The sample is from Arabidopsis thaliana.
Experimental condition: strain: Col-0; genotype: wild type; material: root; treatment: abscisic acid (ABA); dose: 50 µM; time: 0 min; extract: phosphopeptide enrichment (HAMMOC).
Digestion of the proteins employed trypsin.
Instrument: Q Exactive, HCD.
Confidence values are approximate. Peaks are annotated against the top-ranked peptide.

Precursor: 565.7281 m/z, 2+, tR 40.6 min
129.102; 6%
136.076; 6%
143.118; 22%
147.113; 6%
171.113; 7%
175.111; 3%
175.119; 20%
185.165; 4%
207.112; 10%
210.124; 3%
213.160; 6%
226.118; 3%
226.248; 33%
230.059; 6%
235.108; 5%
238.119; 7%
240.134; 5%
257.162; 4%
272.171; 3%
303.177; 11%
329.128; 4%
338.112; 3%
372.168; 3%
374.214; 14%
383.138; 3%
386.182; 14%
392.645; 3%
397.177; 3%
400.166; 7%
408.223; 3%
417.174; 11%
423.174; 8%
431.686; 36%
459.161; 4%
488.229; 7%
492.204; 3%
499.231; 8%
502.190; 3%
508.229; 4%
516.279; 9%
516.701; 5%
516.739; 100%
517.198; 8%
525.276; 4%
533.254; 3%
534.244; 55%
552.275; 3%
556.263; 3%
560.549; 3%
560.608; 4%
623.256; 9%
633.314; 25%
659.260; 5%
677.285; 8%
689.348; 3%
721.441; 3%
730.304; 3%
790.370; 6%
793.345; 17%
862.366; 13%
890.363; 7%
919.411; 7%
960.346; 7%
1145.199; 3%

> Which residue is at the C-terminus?
The residue is arginine (R).

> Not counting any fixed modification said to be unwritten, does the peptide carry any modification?
Modified: yes (phosphorylation on S3, carbamidomethylation on C4 and carbamidomethylation on C6).

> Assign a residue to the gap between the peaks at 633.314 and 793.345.
gap=160.031; residue=cysteine (C) with carbamidomethylation; residue mass=160.031

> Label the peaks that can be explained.
a2+	143.118
b2+	171.113
y1+	175.119
b3-H3PO4+	240.134
y2+	303.177
b3+	338.112
y3+	374.214
y6++	397.177
b4-H3PO4+	400.166
y7-H3PO4++	431.686
y8-H3PO4++	488.229
b5-H3PO4+	499.231
prec-H3PO4++	516.739
y4+	534.244
y5+	633.314
b6-H3PO4+	659.260
b7-H3PO4+	730.304
y6+	793.345
y7-H3PO4+	862.366
y7+	960.346

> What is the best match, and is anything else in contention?
  GLS(ph)C(cam)VC(cam)AQR, probability 99%